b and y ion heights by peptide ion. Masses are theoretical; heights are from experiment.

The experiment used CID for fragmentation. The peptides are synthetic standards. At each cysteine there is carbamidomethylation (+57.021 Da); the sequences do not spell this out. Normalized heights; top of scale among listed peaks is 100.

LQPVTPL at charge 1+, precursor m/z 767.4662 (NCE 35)
229.155 = 2 [y2] | 242.150 = 2 [b2] | 330.202 = 7 [y3]
438.271 = 6 [b4] | 526.324 = 100 [y5] | 539.319 = 82 [b5]

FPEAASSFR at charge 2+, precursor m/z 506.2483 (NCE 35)
175.119 = 1 [y1] | 245.128 = 11 [b2] | 248.629 = 1 [y4(2+)]
322.187 = 3 [y2] | 374.171 = 10 [b3] | 384.188 = 5 [y7(2+)]
409.219 = 7 [y3] | 432.714 = 100 [y8(2+)] | 445.208 = 7 [b4]
496.251 = 42 [y4] | 516.245 = 2 [b5] | 567.289 = 20 [y5]
603.277 = 3 [b6] | 638.326 = 24 [y6] | 767.368 = 30 [y7]
864.421 = 4 [y8]

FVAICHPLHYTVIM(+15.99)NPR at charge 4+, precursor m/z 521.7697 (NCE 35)
247.144 = 5 [b2] | 447.225 = 1 [b11(3+)] | 505.260 = 1 [y8(2+)]
533.250 = 2 [y4] | 538.279 = 1 [b9(2+)] | 551.938 = 2 [y13(3+)]
589.633 = 3 [y14(3+)] | 613.312 = 100 [y15(3+)] | 646.334 = 9 [y5]
678.858 = 1 [y11(2+)] | 719.869 = 2 [b12(2+)] | 745.403 = 1 [y6]
827.403 = 1 [y13(2+)]

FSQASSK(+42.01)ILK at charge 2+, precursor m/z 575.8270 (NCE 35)
235.108 = 8 [b2] | 260.197 = 12 [y2] | 359.229 = 1 [y6(2+)]
363.166 = 13 [b3] | 373.281 = 13 [y3] | 389.690 = 2 [b7(2+)]
434.203 = 31 [b4] | 458.777 = 50 [y8(2+)] | 502.774 = 18 [b9(2+)]
521.235 = 9 [b5] | 543.386 = 12 [y4] | 608.267 = 3 [b6]
630.419 = 39 [y5] | 717.451 = 89 [y6] | 778.373 = 5 [b7]
788.488 = 100 [y7] | 891.457 = 11 [b8] | 916.546 = 32 [y8]
1003.578 = 9 [y9] | 1004.541 = 33 [b9]

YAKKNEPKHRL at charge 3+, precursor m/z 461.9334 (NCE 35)
213.135 = 2 [y3(2+)] | 235.108 = 7 [b2] | 277.182 = 2 [y4(2+)]
288.203 = 2 [y2] | 325.708 = 100 [y5(2+)] | 363.203 = 4 [b3]
367.695 = 3 [b6(2+)] | 390.230 = 2 [y6(2+)] | 416.222 = 2 [b7(2+)]
425.262 = 42 [y3] | 447.251 = 19 [y7(2+)] | 480.269 = 12 [b8(2+)]
491.298 = 2 [b4] | 511.299 = 36 [y8(2+)] | 553.357 = 5 [y4]
575.346 = 60 [y9(2+)] | 605.341 = 2 [b5] | 610.865 = 43 [y10(2+)]
650.410 = 9 [y5] | 734.383 = 22 [b6] | 893.495 = 3 [y7]

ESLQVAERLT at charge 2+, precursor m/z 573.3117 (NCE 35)
217.082 = 3 [b2] | 233.150 = 11 [y2] | 295.169 = 5 [y5(2+)]
330.166 = 5 [b3] | 344.703 = 2 [y6(2+)] | 389.251 = 26 [y3]
408.732 = 7 [y7(2+)] | 457.241 = 100 [b8(2+)] | 458.225 = 18 [b4]
465.274 = 7 [y8(2+)] | 508.790 = 7 [y9(2+)] | 513.783 = 87 [b9(2+)]
518.293 = 30 [y4] | 557.293 = 31 [b5] | 589.330 = 80 [y5]
628.330 = 10 [b6] | 688.399 = 44 [y6] | 757.373 = 13 [b7]
816.457 = 16 [y7] | 913.474 = 21 [b8] | 929.541 = 7 [y8]
1016.573 = 8 [y9] | 1026.558 = 8 [b9]

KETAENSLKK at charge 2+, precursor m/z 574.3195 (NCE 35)
258.145 = 21 [b2] | 275.208 = 9 [y2] | 359.193 = 7 [b3]
380.677 = 5 [b7(2+)] | 388.292 = 1 [y3] | 395.227 = 6 [y7(2+)]
430.230 = 8 [b4] | 437.219 = 5 [b8(2+)] | 445.751 = 4 [y8(2+)]
475.324 = 14 [y4] | 501.267 = 40 [b9(2+)] | 510.272 = 100 [y9(2+)]
559.272 = 38 [b5] | 589.367 = 20 [y5] | 673.315 = 8 [b6]
718.409 = 16 [y6] | 760.347 = 13 [b7] | 789.446 = 23 [y7]
873.431 = 73 [b8] | 890.494 = 89 [y8] | 1001.526 = 84 [b9]
1019.537 = 100 [y9]

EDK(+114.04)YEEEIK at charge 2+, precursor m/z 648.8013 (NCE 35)
245.077 = 3 [b2] | 260.197 = 35 [y2] | 325.643 = 2 [b4(2+)]
389.239 = 16 [y3] | 405.698 = 1 [y6(2+)] | 454.685 = 13 [b6(2+)]
487.215 = 25 [b3] | 518.282 = 37 [y4] | 519.207 = 14 [b7(2+)]
526.767 = 100 [y7(2+)] | 575.749 = 7 [b8(2+)] | 584.280 = 26 [y8(2+)]
779.321 = 4 [b5] | 810.388 = 74 [y6] | 908.363 = 4 [b6]
1037.406 = 13 [b7] | 1052.526 = 9 [y7] | 1150.490 = 21 [b8]

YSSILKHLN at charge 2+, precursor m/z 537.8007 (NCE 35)
246.145 = 10 [y2] | 251.103 = 17 [b2] | 256.153 = 1 [y4(2+)]
312.695 = 2 [y5(2+)] | 338.135 = 10 [b3] | 346.703 = 6 [b6(2+)]
369.237 = 1 [y6(2+)] | 383.204 = 26 [y3] | 412.753 = 52 [y7(2+)]
415.232 = 14 [b7(2+)] | 451.219 = 9 [b4] | 456.269 = 40 [y8(2+)]
471.774 = 100 [b8(2+)] | 511.299 = 50 [y4] | 564.303 = 5 [b5]
624.383 = 43 [y5] | 692.398 = 11 [b6] | 737.467 = 21 [y6]
824.499 = 31 [y7] | 829.457 = 14 [b7] | 911.531 = 5 [y8]
942.541 = 14 [b8]

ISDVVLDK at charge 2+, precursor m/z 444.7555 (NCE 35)
147.113 = 3 [y1] | 201.123 = 30 [b2] | 262.140 = 5 [y2]
316.150 = 7 [b3] | 375.224 = 12 [y3] | 388.213 = 3 [y7(2+)]
415.219 = 7 [b4] | 474.292 = 20 [y4] | 514.287 = 6 [b5]
573.361 = 14 [y5] | 627.371 = 3 [b6] | 688.388 = 100 [y6]
742.398 = 4 [b7] | 775.420 = 63 [y7]

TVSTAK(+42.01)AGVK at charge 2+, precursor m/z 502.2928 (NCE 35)
201.123 = 24 [b2] | 246.181 = 1 [y2] | 288.155 = 3 [b3]
303.203 = 3 [y3] | 374.240 = 6 [y4] | 389.203 = 1 [b4]
402.235 = 11 [y8(2+)] | 460.240 = 2 [b5] | 544.345 = 7 [y5]
615.382 = 7 [y6] | 630.346 = 1 [b6] | 701.383 = 1 [b7]
716.430 = 8 [y7] | 758.404 = 1 [b8] | 803.462 = 100 [y8]
857.473 = 4 [b9]

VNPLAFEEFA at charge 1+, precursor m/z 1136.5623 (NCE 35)
495.293 = 2 [b5] | 642.361 = 9 [b6] | 713.314 = 3 [y6]
771.404 = 11 [b7] | 900.446 = 42 [b8] | 923.451 = 30 [y8]
1047.515 = 100 [b9]

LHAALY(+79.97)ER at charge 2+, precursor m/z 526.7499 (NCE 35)
175.119 = 1 [y1] | 251.150 = 49 [b2] | 304.162 = 4 [y2]
322.187 = 22 [b3] | 393.224 = 7 [b4] | 470.208 = 26 [y7(2+)]
506.309 = 9 [b5] | 547.191 = 11 [y3] | 660.275 = 11 [y4]
731.312 = 32 [y5] | 802.349 = 100 [y6] | 878.381 = 3 [b7]